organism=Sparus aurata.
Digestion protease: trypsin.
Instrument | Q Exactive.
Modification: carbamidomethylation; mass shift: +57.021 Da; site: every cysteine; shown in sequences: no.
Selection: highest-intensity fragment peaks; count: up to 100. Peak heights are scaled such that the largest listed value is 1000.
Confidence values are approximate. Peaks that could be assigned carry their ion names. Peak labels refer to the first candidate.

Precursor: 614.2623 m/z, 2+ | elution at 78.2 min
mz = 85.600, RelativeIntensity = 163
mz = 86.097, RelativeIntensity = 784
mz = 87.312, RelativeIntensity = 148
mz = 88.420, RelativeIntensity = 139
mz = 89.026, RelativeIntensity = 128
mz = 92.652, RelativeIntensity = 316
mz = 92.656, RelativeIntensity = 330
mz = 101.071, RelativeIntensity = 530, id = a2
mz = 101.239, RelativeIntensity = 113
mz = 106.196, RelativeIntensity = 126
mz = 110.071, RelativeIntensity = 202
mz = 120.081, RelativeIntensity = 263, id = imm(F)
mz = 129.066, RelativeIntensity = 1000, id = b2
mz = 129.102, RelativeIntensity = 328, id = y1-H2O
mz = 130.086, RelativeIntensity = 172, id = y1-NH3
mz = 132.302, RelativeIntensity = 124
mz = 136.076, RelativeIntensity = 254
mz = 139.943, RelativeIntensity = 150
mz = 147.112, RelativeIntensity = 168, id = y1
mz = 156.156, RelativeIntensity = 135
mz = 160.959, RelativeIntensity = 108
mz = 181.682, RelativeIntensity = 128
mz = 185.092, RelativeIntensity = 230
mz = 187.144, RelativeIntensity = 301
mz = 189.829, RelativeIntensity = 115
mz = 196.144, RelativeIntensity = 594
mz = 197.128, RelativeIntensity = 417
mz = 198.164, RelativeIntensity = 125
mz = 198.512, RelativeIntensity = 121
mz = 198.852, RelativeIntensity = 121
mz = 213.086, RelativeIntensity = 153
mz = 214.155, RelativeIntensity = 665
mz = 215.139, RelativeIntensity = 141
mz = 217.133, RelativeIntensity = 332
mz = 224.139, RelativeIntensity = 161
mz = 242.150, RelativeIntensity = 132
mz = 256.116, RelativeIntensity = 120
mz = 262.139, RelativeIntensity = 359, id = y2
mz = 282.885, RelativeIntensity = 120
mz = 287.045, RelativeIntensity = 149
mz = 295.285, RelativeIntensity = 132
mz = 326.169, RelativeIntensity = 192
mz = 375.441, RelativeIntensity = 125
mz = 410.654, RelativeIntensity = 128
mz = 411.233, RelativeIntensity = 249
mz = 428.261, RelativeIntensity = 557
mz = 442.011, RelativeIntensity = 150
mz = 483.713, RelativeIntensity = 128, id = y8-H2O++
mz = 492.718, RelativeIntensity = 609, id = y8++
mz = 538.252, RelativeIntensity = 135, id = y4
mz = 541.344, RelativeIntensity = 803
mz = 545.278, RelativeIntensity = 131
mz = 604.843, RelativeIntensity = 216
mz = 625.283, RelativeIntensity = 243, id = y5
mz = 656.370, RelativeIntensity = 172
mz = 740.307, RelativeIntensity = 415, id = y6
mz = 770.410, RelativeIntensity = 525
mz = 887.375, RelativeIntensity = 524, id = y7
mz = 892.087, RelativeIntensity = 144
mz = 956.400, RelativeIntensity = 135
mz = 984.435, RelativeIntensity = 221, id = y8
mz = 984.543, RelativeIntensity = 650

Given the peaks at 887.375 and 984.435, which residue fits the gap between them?
They sit 97.060 apart, and that matches proline (P) (residue mass 97.053).

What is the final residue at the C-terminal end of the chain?
The residue is lysine (K).

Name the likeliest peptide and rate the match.
GADPFDSFEDK - confident

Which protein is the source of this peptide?
trypsin (LOC115596837, A0A671WY39), residues 237 to 247 (not unique: other genes encoding it, 1).

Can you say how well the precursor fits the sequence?
The calculated m/z equals 614.2619; accordingly, the error equals +0.7 ppm.